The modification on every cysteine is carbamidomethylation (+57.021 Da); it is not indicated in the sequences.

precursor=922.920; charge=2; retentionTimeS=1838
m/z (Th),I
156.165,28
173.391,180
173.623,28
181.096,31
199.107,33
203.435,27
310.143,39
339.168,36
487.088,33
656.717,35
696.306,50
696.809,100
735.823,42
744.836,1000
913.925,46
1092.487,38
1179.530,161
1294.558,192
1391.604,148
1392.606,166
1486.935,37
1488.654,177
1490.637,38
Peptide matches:
1. TGPTPPN[+0.9840]SETWEEATAR	0.90
Elemental formula: C78H117N21O31
Explained intensity: 80%
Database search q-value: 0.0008
From protein: Alpha-ribazole phosphatase (cobC, A0A0D8FUD8)
Protein positions: 116-132
Species: Ferrimicrobium acidiphilum
Identified fragments:
m/z 1092.487: y9
m/z 1179.530: y10
m/z 1294.558: y11
m/z 1391.604: y12
m/z 696.306: y12(2+)
m/z 1488.654: y13
m/z 744.836: y13(2+)
m/z 735.823: y13-H2O(2+)
m/z 339.168: b4-H2O
m/z 913.925: prec-H2O(2+)
m/z 181.096: PT-H2O internal
m/z 199.107: PT internal
m/z 1392.606: y12 13C

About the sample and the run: Sample source (organism): Ferrimicrobium acidiphilum DSM 19497. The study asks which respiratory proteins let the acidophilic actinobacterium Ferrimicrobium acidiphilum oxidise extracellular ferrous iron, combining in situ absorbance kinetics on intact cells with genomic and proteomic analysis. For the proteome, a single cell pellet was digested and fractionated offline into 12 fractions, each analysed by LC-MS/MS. Sample details: run type: fraction series; strain: DSM 19497; material: cells; fraction: basic reverse phase fraction 03. Protein digestion was performed with trypsin. MS2 spectra: HCD, acquired on Orbitrap Fusion.